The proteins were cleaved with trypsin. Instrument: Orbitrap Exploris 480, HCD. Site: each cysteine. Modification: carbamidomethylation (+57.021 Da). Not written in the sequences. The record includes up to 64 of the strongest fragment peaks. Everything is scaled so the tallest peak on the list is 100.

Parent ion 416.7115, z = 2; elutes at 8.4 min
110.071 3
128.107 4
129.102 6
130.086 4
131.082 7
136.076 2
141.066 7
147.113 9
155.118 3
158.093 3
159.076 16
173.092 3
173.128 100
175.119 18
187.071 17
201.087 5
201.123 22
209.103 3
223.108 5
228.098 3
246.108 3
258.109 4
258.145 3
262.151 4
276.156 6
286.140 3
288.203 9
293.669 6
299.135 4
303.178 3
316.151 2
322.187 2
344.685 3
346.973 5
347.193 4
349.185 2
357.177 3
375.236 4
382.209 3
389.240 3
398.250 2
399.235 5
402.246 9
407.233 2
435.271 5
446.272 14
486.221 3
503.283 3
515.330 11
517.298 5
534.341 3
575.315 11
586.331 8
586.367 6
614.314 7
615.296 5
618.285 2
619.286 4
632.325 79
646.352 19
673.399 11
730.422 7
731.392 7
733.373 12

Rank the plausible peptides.
GEAEALSR [99%]

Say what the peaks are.
| m/z | ion |
|---|---|
| 158.093 | y1-NH3 |
| 159.076 | a2 |
| 175.119 | y1 |
| 187.071 | b2 |
| 258.109 | b3 |
| 262.151 | y2 |
| 375.236 | y3 |
| 446.272 | y4 |
| 575.315 | y5 |
| 646.352 | y6 |
Probable second peptide in the scan: TGSALVQR/2 at m/z 416.24, with b3 246.108, y2 303.178, y3 402.246, y4 515.330, y5 586.367, y6 673.399, y7 730.422